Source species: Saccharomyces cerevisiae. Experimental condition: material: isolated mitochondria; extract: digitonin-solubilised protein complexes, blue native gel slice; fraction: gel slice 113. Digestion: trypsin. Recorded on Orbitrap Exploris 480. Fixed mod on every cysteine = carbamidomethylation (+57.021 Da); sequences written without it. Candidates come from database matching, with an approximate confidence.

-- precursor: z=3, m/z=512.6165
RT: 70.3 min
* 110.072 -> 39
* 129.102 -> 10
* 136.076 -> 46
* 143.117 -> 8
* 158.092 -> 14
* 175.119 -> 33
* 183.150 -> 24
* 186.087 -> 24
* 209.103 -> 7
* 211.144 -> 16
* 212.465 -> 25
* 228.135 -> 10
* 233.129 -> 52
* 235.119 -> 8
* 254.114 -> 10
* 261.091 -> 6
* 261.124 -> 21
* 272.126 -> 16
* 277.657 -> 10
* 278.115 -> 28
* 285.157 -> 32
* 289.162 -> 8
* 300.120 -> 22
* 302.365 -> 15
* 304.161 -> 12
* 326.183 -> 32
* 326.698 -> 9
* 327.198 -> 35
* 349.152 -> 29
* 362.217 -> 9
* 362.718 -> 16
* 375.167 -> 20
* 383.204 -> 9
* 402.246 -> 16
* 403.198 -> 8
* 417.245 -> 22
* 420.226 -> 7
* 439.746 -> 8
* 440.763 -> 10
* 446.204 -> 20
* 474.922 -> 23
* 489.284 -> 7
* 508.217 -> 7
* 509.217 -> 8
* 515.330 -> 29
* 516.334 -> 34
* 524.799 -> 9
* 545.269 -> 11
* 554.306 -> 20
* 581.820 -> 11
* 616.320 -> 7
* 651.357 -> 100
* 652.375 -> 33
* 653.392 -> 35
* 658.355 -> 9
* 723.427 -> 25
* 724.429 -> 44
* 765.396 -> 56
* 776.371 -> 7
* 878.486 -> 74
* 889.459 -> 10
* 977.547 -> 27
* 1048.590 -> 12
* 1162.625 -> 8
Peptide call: LPYNAVINPHIER 0.99
Elemental formula: C70H110N20O19
Calculated monoisotopic mass: 1534.8256 Da
Intensity explained: 65%
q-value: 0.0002
From protein: [Pyruvate dehydrogenase (acetyl-transferring)] kinase 1, mitochondrial (PKP1, P40530)
Organism: Saccharomyces cerevisiae
Fragment assignments: imm H 110.072, imm Y 136.076, y1-NH3+ 158.092, y1+ 175.119, a2+ 183.150, internal-NA 186.087, b2+ 211.144, internal-IN 228.135, internal-PY-CO 233.129, internal-PH 235.119, internal-PY 261.124, y4++ 277.657, internal-YN 278.115, internal-NAV 285.157, y2+ 304.161, y5++ 326.183, internal-YNA 349.152, internal-PYN 375.167, y6++ 383.204, y3+ 417.245, y7++ 439.746, internal-PYNA 446.204, y12+++ 474.922, y8++ 489.284, y9++ 524.799, internal-PYNAV 545.269, y4+ 554.306, y10++ 581.820, y5+ 651.357, b6+ 658.355, y6+ 765.396, y7+ 878.486, y8+ 977.547, y9+ 1048.590, y10+ 1162.625